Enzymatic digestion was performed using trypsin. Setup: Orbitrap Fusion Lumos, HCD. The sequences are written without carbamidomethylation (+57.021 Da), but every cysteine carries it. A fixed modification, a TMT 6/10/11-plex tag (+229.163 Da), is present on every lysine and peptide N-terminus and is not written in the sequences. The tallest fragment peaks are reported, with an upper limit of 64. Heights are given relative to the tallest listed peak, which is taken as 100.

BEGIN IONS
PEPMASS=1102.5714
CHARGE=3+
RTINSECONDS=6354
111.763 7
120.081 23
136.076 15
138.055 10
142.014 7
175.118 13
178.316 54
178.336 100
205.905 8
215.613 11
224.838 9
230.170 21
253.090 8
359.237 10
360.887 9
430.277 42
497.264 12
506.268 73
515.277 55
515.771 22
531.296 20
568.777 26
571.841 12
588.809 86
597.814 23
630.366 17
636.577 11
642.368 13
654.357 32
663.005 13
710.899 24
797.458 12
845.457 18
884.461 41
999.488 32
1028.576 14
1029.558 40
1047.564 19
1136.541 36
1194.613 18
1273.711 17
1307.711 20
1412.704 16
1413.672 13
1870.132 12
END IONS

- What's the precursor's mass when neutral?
  3304.692 Da, which is the difference m/z − 1.00728 multiplied by 3.

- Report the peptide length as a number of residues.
  Peptide length = 28 residues.

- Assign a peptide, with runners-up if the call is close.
  * SVDVTNTTFLLMAASIYLHDQNPDAALR | 0.99

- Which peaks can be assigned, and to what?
  430.28 (y4), 884.46 (y8), 1029.56 (b8-H2O), 1136.54 (y10), 999.49 (y9), 568.78 (y10++), 120.08 (F immonium), 230.17 (cleaved tag), 531.30 (b3), 1307.71 (b10), 1047.56 (b8), 845.46 (b6), 1194.61 (b9), 630.37 (b4), 1412.70 (y12), 136.08 (Y immonium), 642.37 (y6), 175.12 (y1), 359.24 (y3)

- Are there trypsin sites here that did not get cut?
  No site was missed.

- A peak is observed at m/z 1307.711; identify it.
  The signal at m/z 1307.711 is annotated b10: the first 10 residues (SVDVTNTTFL), charge 1+.

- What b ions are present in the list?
  b3, b4, b6, b8, b9 and b10.

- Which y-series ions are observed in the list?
  y1, y3, y4, y6, y8, y9, y10 and y12.